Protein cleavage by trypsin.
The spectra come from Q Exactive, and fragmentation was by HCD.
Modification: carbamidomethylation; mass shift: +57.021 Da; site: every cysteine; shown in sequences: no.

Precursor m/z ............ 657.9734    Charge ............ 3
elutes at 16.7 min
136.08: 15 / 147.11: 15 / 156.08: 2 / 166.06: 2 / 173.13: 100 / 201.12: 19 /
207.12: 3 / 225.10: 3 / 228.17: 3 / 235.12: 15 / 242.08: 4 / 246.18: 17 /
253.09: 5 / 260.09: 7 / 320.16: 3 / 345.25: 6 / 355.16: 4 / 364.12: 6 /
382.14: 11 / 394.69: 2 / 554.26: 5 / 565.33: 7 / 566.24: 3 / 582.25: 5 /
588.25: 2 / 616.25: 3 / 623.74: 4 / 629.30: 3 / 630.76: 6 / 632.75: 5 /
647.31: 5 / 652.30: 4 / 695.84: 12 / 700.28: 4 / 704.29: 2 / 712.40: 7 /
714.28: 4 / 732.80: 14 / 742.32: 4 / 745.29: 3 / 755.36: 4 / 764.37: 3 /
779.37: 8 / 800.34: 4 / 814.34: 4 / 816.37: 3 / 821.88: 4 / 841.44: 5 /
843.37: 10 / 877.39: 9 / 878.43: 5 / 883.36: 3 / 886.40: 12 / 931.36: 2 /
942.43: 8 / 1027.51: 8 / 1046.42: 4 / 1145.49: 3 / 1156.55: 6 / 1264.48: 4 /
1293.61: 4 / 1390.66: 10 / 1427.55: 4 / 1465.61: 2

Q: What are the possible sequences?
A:
* SLEDHPHEGEEFGYVVK, high, 99%

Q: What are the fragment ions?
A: 136.08 [imm. Y], 147.11 [y1], 173.13 [y3^2+], 201.12 [b2], 207.12 [HP-CO internal], 225.10 [DH-CO internal], 228.17 [y2-H2O], 235.12 [HP internal], 246.18 [y2], 253.09 [DH internal], 320.16 [GYV internal], 345.25 [y3], 364.12 [EDH-H2O internal], 382.14 [EDH internal], 554.26 [a5], 565.33 [y5], 566.24 [b10^2+], 582.25 [b5], 630.76 [b11^2+], 647.31 [y11^2+], 652.30 [parent-NH3^3+], 695.84 [y12^2+], 704.29 [b12^2+], 712.40 [y6], 732.80 [b13^2+], 755.36 [y13-H2O^2+], 764.37 [y13^2+], 814.34 [b14^2+], 816.37 [b7], 821.88 [y14^2+], 841.44 [y7], 877.39 [y15-H2O^2+], 886.40 [y15^2+], 1027.51 [y9], 1156.55 [y10], 1293.61 [y11], 1390.66 [y12]

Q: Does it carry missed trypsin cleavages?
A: Zero.